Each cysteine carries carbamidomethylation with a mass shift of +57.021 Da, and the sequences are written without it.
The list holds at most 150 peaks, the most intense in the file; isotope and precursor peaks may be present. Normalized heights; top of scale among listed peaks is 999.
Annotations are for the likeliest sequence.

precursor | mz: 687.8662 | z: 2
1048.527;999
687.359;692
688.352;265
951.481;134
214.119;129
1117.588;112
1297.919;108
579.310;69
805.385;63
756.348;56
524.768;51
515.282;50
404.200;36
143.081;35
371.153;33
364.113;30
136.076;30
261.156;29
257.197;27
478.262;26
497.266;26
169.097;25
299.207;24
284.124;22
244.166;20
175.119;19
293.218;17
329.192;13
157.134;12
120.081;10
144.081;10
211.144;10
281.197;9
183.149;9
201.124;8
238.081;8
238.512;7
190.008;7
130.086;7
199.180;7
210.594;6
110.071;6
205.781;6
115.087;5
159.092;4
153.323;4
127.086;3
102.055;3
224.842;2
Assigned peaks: y(2) +PK = 244.166 | y(4) +FS = 478.262 | y(5) +T = 579.310 | y(9) = 951.481 | y(10) +P = 1048.527 | y(10)++ = 524.768 | b(2) +AA = 143.081 | b(3) +A = 214.119 | y(1)-NH3 = 130.086 | a(2) = 115.087 | internal PA = 169.097 | internal LP-CO = 183.149 | internal VT = 201.124 | internal LP = 211.144 | internal PAD = 284.124 | internal PADS = 371.153 | immonium F = 120.081
Peptide call: AAALPADSVTFSPK (99%)
Modified residues: none | Formula: C62H99N15O20 | Monoisotopic mass: 1373.7191 Da | Precursor mass error: -0.9 ppm | Cleavages seen: 7 of 13 | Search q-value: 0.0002 | Protein match: Rhodanese domain-containing protein (CHLRE_05g247450v5, A0A2K3DS48) | Protein positions: 495-508 | Taxon: Chlamydomonas reinhardtii | Order not fixed by the main ion series: A6-V9, F11-S12, P13-K14

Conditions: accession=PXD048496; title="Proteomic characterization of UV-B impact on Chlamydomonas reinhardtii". Species of origin: Chlamydomonas reinhardtii. Sample conditions: material: cells, membrane-enriched pellet; treatment: UV-B; time: 16 h; medium: High Salt Medium. Enzyme: trypsin. Source instrument: Q Exactive HF.